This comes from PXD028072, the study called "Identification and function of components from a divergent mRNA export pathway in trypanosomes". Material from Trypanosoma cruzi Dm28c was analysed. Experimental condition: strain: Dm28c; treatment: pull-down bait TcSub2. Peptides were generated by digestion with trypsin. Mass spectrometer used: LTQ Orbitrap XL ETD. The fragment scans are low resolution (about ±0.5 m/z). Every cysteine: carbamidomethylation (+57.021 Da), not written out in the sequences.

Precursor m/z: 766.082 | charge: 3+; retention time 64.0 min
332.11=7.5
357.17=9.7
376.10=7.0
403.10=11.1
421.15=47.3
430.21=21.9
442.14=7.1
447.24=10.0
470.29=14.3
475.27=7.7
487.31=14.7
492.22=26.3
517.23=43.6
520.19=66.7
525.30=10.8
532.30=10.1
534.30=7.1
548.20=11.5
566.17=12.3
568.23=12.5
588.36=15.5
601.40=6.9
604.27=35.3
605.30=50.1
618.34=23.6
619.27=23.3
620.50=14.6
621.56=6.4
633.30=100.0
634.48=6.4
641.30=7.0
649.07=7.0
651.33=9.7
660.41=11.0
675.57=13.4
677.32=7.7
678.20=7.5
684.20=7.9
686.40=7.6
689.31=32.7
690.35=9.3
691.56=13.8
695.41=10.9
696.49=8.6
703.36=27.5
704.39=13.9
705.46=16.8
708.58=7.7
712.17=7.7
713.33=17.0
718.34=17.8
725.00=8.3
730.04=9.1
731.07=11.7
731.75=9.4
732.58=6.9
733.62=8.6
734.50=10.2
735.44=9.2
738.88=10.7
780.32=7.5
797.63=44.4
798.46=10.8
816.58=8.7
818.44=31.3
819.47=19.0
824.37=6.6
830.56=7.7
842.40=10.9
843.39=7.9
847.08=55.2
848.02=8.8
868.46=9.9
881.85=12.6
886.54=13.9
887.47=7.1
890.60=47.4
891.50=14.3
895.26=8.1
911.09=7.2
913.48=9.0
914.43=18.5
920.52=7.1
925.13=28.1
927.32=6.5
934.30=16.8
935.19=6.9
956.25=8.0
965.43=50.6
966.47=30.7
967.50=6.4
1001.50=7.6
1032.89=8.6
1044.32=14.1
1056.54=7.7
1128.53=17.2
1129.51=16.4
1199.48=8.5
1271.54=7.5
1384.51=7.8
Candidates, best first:
- LVAQLPQALS[+27.9949]TCVAIVSSPSAR (25%)
- LVAQLPQALST[+27.9949]CVAIVSSPSAR (10%)
Same sequence; the site is what is uncertain.
Measured neutral mass: 2295.224 Da
Matched peaks, taking the likeliest candidate: 847.08: b16++ | 605.30: b6-NH3 | 890.60: b17++ | 797.63: b15++ | 517.23: y5 | 604.27: y6 | 925.13: b18-H2O++ | 703.36: y7 | 430.21: y4 | 1128.53: y11-H2O | 705.46: b13++ | 704.39: y7 isotope | 886.54: y17++ | 525.30: b5 | 738.88: y14++ | 686.40: y7-NH3